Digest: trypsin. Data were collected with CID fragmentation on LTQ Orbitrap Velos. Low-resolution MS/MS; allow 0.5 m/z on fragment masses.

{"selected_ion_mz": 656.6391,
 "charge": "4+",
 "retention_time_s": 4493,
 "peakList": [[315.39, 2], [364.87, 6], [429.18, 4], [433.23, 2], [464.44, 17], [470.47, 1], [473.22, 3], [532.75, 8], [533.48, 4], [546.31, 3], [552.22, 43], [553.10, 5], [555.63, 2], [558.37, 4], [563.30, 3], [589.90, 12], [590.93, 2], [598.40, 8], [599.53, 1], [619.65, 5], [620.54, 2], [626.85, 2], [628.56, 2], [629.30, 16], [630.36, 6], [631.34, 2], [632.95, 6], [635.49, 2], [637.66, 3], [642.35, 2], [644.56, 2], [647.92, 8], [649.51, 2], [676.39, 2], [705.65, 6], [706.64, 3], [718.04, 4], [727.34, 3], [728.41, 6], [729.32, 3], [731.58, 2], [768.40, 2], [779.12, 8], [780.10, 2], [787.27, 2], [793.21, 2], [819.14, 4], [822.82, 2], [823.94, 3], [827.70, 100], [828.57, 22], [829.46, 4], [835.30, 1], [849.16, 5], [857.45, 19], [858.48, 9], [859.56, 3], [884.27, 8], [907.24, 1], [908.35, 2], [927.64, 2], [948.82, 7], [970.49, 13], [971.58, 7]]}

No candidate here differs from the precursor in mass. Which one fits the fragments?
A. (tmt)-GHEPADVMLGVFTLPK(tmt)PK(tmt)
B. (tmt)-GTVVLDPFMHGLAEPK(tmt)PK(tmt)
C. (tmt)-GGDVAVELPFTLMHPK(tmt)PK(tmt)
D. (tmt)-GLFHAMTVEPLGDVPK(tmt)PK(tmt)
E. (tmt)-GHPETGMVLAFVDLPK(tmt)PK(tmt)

(tmt)-GGDVAVELPFTLMHPK(tmt)PK(tmt), candidate C. Count of matched b and y ions: 13 for A, 11 for B, 22 for C, 11 for D and 9 for E.

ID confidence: firm
Interpreted peaks:
827.70	y10++
552.22	y10+++
857.45	b7
464.44	y4++
629.30	b5
970.49	b8
589.90	y11+++
858.48	b7 13C
884.27	y11++
532.75	y5++
779.12	y9++
971.58	b8 13C
728.41	b6
630.36	b5 13C
849.16	b14++
558.37	b4
473.22	y2
729.32	b6 13C
927.64	y4